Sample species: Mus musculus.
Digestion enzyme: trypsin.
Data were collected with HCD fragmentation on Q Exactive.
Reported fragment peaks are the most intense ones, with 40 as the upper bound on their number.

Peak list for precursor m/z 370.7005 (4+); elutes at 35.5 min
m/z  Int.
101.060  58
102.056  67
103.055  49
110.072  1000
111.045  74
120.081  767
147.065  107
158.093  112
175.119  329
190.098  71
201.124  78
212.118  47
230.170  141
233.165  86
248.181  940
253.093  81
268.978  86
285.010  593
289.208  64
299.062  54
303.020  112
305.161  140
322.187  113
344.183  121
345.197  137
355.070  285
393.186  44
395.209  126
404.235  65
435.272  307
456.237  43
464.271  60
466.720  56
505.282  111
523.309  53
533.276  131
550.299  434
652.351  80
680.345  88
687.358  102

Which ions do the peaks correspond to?
102.056 immonium E; 110.072 immonium H; 120.081 immonium F; 158.093 y1-NH3; 175.119 y1; 230.170 whole tag; 253.093 internal HD; 305.161 y2-NH3; 322.187 y2; 344.183 y5^2; 435.272 y3; 533.276 y4-NH3; 550.299 y4; 687.358 y5

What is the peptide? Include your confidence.
[TMT6plex]-IFSSEHDIFR 99%

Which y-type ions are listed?
y1, y2, y3, y4 and y5.

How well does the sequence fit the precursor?
The calculated m/z is 370.7003, so the error is +0.6 ppm.

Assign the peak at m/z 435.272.
The identity of the m/z 435.272 peak is y3: the last 3 residues (IFR), charge 1+.